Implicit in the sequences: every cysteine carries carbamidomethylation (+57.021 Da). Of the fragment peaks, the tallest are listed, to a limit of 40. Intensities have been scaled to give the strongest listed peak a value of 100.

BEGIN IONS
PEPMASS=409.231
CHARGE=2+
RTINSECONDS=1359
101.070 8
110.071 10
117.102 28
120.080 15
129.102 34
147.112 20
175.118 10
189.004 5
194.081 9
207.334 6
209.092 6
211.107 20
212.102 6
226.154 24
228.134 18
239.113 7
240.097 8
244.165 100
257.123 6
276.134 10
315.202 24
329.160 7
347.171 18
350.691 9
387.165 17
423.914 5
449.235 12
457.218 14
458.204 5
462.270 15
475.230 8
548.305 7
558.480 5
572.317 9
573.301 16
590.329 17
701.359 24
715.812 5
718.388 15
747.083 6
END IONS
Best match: VQQFAPK (99%)
Modifications: none
Share of listed intensity explained: 67%
Backbone bonds with an ion: 6 of 6
From protein: Phosphoribosylformylglycinamidine synthase (purL, A5FAQ1)
Organism: Flavobacterium johnsoniae
Observed mass: 816.447 Da
Order not shown by the fragments: none
Identified fragments: 147.112 = y1 | 244.165 = y2 | 315.202 = y3 | 462.270 = y4 | 590.329 = y5 | 718.388 = y6 | 228.134 = b2 | 129.102 = y1-H2O | 226.154 = y2-H2O | 573.301 = y5-NH3 | 701.359 = y6-NH3 | 211.107 = b2-NH3 | 257.123 = internal QQ | 276.134 = internal QF | 347.171 = internal QFA | 475.230 = internal QQFA | 101.070 = imm Q | 120.080 = imm F

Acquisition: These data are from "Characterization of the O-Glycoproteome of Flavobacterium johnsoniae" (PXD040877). The sample derives from Flavobacterium johnsoniae UW101. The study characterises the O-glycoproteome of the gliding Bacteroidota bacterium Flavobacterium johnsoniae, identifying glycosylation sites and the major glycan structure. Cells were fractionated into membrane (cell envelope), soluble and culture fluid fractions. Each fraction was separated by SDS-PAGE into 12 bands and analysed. Experimental condition: strain: UW101; extract: SDS-PAGE gel bands, trypsin digest. Protease: trypsin. MS/MS acquired on Orbitrap Fusion Lumos.